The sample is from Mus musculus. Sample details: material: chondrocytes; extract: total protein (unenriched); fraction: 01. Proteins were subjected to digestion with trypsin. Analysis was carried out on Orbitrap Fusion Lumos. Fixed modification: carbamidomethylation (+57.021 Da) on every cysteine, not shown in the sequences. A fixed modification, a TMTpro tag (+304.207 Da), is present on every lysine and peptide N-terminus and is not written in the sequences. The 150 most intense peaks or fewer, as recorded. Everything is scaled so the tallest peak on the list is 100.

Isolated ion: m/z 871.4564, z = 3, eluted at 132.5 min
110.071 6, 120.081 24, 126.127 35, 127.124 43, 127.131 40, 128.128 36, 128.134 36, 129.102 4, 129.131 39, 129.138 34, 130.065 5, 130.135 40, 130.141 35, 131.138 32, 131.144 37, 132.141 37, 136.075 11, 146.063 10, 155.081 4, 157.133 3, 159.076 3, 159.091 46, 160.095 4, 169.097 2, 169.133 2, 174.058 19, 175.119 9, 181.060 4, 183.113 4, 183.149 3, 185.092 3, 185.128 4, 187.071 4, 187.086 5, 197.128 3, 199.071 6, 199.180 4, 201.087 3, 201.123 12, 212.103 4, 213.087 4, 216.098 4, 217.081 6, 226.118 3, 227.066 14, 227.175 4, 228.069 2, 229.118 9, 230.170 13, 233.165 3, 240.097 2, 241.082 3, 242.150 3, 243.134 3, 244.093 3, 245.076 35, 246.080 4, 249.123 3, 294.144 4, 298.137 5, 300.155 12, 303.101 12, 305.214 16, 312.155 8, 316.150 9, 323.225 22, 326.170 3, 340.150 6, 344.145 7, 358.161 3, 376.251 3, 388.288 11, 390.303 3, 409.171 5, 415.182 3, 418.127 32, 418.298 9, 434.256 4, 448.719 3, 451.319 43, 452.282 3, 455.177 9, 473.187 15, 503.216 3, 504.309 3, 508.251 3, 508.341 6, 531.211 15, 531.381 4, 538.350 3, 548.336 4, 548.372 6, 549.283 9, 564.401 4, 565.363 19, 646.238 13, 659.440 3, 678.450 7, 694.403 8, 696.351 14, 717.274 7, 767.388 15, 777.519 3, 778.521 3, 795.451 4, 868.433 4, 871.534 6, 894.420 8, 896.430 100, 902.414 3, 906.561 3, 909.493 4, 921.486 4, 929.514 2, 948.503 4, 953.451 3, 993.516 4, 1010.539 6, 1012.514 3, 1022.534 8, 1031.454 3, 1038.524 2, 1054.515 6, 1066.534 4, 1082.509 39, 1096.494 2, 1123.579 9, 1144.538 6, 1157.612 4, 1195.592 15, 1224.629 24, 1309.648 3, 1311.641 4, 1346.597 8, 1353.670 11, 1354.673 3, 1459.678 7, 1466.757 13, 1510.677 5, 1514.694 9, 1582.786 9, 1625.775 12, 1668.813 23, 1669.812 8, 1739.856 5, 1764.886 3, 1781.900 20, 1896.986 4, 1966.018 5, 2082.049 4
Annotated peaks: 451.319 y1 +K; 565.363 y2 +N; 694.403 y3 +E; 795.451 y4 +T; 909.493 y5 +N; 1010.539 y6 +T; 1157.612 y7 +F; 434.256 b1 +E; 549.283 b2 +D; 696.351 b3 +F; 767.388 b4 +A; 896.430 b5 +E; 1082.509 b6 +W; 1195.592 b7 +L; 548.336 y2-NH3; 993.516 y6-NH3; 868.433 a5; 1054.515 a6; 120.081 immonium F; 159.091 immonium W; 305.214 tag ion; 126.127 reporter ion; 127.124 reporter ion; 127.131 reporter ion; 128.128 reporter ion; 128.134 reporter ion; 129.131 reporter ion; 129.138 reporter ion; 130.135 reporter ion; 130.141 reporter ion; 131.138 reporter ion; 131.144 reporter ion; 132.141 reporter ion; 160.095 immonium W iso1
Potential peptides:
1. EDFAEWLLFFTNTENK, 99%
Calculated mass: 2611.3456 Da; Intensity explained: 52%; Backbone bonds with an ion: 14 of 15; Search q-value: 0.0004; Precursor neutral mass: 2611.347 Da